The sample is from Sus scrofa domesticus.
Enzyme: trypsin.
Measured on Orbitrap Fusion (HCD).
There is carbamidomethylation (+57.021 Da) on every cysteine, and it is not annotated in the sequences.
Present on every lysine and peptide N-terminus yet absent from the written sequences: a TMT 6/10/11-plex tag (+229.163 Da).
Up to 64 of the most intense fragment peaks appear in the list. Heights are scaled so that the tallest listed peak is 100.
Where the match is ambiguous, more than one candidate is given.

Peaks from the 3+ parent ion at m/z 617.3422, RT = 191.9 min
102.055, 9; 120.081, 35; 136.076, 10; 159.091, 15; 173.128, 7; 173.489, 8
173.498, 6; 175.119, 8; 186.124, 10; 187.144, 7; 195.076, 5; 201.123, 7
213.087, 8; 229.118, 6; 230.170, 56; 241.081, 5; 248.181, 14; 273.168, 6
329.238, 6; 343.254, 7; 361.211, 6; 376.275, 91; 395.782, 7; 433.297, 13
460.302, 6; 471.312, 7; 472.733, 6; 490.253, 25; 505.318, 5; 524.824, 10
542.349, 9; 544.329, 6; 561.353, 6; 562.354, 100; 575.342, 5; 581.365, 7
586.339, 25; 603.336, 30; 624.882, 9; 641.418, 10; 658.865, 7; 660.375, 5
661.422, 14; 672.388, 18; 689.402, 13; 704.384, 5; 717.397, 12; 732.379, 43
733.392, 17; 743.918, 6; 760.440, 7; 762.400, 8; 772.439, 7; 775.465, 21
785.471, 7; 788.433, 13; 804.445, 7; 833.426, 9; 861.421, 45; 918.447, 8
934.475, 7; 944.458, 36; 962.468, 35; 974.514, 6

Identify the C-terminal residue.
Lysine, K.

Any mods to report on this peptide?
None.

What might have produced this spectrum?
MELEETINVWK [almost certain, 99%]

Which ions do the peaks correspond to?
102.06 imm. E | 159.09 imm. W | 230.17 tag ion | 273.17 y2-17^2 | 361.21 b1 | 376.28 y1 | 490.25 b2 | 562.35 y2 | 575.34 a3 | 603.34 b3 | 661.42 y3 | 704.38 a4 | 732.38 b4 | 775.47 y4 | 833.43 a5 | 861.42 b5 | 934.48 a6 | 944.46 b6-18 | 962.47 b6

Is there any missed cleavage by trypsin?
It has none.